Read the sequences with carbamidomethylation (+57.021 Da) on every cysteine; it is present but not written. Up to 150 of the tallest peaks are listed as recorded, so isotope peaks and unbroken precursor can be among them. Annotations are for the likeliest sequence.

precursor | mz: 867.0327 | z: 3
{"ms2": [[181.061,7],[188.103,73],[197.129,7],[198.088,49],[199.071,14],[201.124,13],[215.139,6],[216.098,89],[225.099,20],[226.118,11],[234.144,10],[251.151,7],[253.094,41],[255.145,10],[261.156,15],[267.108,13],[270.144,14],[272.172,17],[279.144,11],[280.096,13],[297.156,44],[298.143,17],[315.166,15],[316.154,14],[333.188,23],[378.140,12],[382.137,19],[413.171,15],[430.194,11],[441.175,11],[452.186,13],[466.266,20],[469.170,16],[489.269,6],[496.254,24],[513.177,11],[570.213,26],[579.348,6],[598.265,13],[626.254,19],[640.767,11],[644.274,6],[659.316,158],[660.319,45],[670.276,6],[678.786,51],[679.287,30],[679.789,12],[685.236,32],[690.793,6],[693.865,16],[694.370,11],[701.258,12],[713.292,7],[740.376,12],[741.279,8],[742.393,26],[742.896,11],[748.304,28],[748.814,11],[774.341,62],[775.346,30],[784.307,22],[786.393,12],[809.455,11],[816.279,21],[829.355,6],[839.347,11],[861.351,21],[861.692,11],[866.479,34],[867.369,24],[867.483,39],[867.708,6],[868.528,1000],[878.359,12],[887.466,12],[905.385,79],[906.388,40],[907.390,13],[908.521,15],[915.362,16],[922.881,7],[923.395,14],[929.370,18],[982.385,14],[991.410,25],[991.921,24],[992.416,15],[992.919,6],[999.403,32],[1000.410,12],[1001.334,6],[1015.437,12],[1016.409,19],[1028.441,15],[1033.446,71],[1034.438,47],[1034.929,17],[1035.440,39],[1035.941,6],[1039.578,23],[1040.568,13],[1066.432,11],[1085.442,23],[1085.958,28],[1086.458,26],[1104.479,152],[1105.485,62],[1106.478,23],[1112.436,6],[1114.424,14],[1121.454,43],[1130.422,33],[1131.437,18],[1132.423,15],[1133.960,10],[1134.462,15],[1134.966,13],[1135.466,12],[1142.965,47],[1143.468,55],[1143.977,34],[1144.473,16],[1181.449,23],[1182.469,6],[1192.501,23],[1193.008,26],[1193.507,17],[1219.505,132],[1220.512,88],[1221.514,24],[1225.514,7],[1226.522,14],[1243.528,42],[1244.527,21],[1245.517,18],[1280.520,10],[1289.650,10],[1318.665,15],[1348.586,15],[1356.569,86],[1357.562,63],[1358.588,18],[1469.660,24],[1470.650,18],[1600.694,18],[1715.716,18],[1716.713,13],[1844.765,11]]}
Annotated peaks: 188.103 is a2, 198.088 is b2-18, 199.071 is b2-17, 201.124 is internal-TV, 216.098 is b2, 225.099 is internal-SH, 251.151 is internal-IH, 253.094 is internal-HD, 267.108 is internal-HE, 297.156 is b3-18, 298.143 is b3-17, 315.166 is b3, 333.188 is y3, 382.137 is internal-HED, 413.171 is b4-17, 430.194 is b4, 441.175 is internal-DTSH, 452.186 is internal-HDAQ, 469.170 is internal-SHED, 496.254 is y4, 513.177 is internal-HEDM, 659.316 is y5, 660.319 is y5 iso1, 670.276 is y11-17^2, 678.786 is y11^2, 679.287 is y11^2 iso1, 679.789 is y11^2 iso2, 690.793 is b12^2, 748.304 is b13^2, 774.341 is y6, 775.346 is y6 iso1, 839.347 is b15-17^2, 861.351 is parent-17^3, 861.692 is parent-17^3 iso1, 905.385 is y7, 906.388 is y7 iso1, 907.390 is y7 iso2, 922.881 is y15^2, 982.385 is b9-17, 991.410 is y16^2, 999.403 is b9, 1000.410 is b9 iso1, 1015.437 is y8-18, 1016.409 is y8-17, 1033.446 is y8, 1085.442 is y18^2, 1104.479 is y9, 1105.485 is y9 iso1, 1112.436 is b10-18, 1133.960 is b19^2, 1134.462 is y19-17^2, 1134.966 is y19-17^2 iso1, 1135.466 is y19-17^2 iso2, 1142.965 is y19^2, 1143.468 is y19^2 iso1, 1143.977 is y19^2 iso2, 1144.473 is y19^2 iso3, 1192.501 is y20^2, 1193.008 is y20^2 iso1, 1193.507 is y20^2 iso2, 1219.505 is y10, 1220.512 is y10 iso1, 1221.514 is y10 iso2, 1225.514 is b11-18, 1243.528 is b11, 1244.527 is b11 iso1, 1356.569 is y11, 1357.562 is y11 iso1, 1469.660 is y12, 1600.694 is y13, 1715.716 is y14, 1716.713 is y14 iso1, 1844.765 is y15
Sequence: NTVDTSHEDMIHDAQMDYYGTR 99%
Modifications: none
Elemental formula: C107H159N31O41S2
Monoisotopic mass: 2598.0751 Da
Bond coverage: 17 of 21
Taxon: Homo sapiens
Measured neutral mass: 2598.076 Da
Order not shown by the fragments: N1-T2, T5-S6, G20-R22

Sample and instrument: The sample analysed here came from Homo sapiens. Conditions of this sample: material: colon mucosa biopsy (sigmoid); clinical group: ulcerative colitis (non-inflamed tissue); method: nanoLC C18, Q Exactive Plus, positive DDA, label-free. The data were collected using HCD fragmentation.